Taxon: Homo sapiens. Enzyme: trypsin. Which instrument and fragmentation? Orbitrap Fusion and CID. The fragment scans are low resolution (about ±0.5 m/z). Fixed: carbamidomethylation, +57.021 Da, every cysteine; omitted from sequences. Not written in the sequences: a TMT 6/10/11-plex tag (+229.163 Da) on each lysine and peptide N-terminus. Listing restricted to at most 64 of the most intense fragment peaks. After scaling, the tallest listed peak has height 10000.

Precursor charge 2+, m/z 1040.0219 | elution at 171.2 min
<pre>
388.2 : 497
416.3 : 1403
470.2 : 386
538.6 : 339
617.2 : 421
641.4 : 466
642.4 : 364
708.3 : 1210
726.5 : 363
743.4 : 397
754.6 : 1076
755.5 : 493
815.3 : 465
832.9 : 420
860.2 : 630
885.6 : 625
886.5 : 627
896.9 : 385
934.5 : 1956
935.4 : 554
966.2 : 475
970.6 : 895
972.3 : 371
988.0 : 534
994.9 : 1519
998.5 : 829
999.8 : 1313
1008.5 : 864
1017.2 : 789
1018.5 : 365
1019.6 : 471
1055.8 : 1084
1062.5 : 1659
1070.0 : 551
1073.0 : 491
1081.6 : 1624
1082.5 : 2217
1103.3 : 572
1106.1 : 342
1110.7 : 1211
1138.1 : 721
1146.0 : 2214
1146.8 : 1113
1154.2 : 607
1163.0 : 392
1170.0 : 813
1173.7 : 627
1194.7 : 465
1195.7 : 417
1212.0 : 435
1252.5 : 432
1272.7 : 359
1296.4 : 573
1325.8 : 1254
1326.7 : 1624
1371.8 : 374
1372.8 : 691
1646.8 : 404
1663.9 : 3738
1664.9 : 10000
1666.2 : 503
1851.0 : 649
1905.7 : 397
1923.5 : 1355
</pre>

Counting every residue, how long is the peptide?
Residue count: 15.

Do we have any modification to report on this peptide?
None to report.

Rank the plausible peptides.
1. WPQIMIFPEGTCTNR, confident

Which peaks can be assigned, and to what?
* 388.2 = a1
* 416.3 = b1
* 641.4 = b3
* 708.3 = y6
* 726.5 = a4
* 754.6 = b4
* 755.5 = b4 isotope
* 885.6 = b5
* 934.5 = y8
* 935.4 = y8 isotope
* 970.6 = a6
* 998.5 = b6
* 1081.6 = y9
* 1146.0 = b7
* 1146.8 = b7 isotope
* 1194.7 = y10
* 1195.7 = y10 isotope
* 1325.8 = y11
* 1371.8 = b9
* 1646.8 = y14-NH3
* 1663.9 = y14